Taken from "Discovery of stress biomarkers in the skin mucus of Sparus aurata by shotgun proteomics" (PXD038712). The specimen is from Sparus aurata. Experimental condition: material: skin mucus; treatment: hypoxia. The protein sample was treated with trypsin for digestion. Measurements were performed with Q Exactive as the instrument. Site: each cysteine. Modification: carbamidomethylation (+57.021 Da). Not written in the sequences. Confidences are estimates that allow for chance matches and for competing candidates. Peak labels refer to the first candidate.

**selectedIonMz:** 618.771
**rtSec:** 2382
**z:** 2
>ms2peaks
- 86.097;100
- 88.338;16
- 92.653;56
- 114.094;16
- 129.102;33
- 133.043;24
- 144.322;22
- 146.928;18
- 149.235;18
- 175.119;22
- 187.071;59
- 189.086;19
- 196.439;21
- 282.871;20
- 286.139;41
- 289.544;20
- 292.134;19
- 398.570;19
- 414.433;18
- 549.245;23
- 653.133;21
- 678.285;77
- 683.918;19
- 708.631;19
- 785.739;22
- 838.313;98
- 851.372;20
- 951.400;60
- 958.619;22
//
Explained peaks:
* 175.12 = y1
* 549.25 = y4
* 678.29 = y5
* 838.31 = y6
* 951.40 = y7
* 187.07 = b2
* 286.14 = b3
* 86.10 = immonium L/I
* 133.04 = immonium C(cam)
Candidates, best first:
- EGVLCEENMR | 99%
Modifications: only the fixed ones
Elemental formula: C48H81N15O19S2
Calculated monoisotopic mass: 1235.5275 Da
Explained intensity: 53%
Bonds covered: 6 of 9
Measured neutral mass: 1235.527 Da